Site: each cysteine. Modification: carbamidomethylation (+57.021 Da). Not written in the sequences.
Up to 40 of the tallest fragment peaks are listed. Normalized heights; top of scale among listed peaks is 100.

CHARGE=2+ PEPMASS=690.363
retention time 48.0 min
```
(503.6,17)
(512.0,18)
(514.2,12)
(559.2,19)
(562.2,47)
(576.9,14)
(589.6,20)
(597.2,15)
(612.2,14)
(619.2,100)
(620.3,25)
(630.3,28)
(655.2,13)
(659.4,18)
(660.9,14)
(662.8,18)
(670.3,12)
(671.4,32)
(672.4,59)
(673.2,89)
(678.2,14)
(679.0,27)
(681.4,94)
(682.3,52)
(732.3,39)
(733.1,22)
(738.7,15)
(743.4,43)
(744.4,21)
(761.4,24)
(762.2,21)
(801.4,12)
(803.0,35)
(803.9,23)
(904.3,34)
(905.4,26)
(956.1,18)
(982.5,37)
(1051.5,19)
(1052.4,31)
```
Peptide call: AGTVFTALGSDGGVK - near certain
Elemental formula: C60H98N16O21
Theoretical neutral mass: 1378.7092 Da
Bonds covered: 5 of 14
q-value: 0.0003
Stretches of unproven order: A1-V4, T6-A7, S10-K15
Assigned peaks:
```
(503.6,17) <n/a>
(512.0,18) <n/a>
(514.2,12) <n/a>
(559.2,19) <b6-H2O>
(562.2,47) <y6>
(576.9,14) <n/a>
(589.6,20) <n/a>
(597.2,15) <n/a>
(612.2,14) <n/a>
(619.2,100) <y7>
(620.3,25) <y7 isotope>
(630.3,28) <b7-H2O>
(655.2,13) <n/a>
(659.4,18) <n/a>
(660.9,14) <n/a>
(662.8,18) <n/a>
(670.3,12) <n/a>
(671.4,32) <n/a>
(672.4,59) <n/a>
(673.2,89) <n/a>
(678.2,14) <n/a>
(679.0,27) <n/a>
(681.4,94) <precursor-H2O 2+>
(682.3,52) <n/a>
(732.3,39) <y8>
(733.1,22) <n/a>
(738.7,15) <n/a>
(743.4,43) <b8-H2O>
(744.4,21) <b8-H2O isotope>
(761.4,24) <b8>
(762.2,21) <n/a>
(801.4,12) <n/a>
(803.0,35) <n/a>
(803.9,23) <n/a>
(904.3,34) <y10>
(905.4,26) <n/a>
(956.1,18) <n/a>
(982.5,37) <n/a>
(1051.5,19) <y11>
(1052.4,31) <n/a>
```

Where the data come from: Protein cleavage by trypsin. Fragmentation was done with CID. Fragment masses are of low resolution, good to about 0.5 m/z.